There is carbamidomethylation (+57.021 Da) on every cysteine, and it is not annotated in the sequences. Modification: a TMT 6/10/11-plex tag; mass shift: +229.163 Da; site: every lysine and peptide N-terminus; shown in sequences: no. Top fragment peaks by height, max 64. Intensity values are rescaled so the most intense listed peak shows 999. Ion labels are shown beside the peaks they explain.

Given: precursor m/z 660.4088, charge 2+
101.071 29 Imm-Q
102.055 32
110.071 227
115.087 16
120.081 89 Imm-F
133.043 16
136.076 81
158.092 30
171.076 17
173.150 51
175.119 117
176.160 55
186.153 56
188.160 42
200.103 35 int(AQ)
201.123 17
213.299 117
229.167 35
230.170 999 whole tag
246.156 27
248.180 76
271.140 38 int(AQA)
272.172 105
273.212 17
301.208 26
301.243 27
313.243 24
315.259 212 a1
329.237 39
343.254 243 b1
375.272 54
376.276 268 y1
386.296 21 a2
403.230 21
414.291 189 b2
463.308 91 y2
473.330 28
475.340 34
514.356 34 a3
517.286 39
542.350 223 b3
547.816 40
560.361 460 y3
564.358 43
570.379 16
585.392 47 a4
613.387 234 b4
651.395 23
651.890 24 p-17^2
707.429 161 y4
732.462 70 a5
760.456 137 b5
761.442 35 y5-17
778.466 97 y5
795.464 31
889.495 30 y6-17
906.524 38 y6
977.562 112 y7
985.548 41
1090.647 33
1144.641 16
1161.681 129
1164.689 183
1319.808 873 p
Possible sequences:
1. IAQAFPSK (99%)
Monoisotopic mass: 1318.8015 Da | Protein match: Microtubule-associated serine/threonine-protein kinase 4 (MAST4, O15021) | Position in protein: 1409-1416 | Neutral mass: 1318.803 Da | Residues whose order the peaks leave open: none

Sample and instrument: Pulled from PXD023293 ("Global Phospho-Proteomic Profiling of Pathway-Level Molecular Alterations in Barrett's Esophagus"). Material from Homo sapiens was analysed. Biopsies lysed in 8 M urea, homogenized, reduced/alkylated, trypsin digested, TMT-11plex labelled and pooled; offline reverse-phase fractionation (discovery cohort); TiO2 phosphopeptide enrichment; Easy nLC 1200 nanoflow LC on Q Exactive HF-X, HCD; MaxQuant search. The sample: material: esophageal biopsy; multiplexed: Barrett's esophagus, paired adjacent normal and non-Barrett's control biopsies. The protein sample was treated with trypsin for digestion. The experiment used Q Exactive HF-X as its mass spectrometer. Where isotope peaks gave a fragment's charge, it was converted to its singly charged m/z.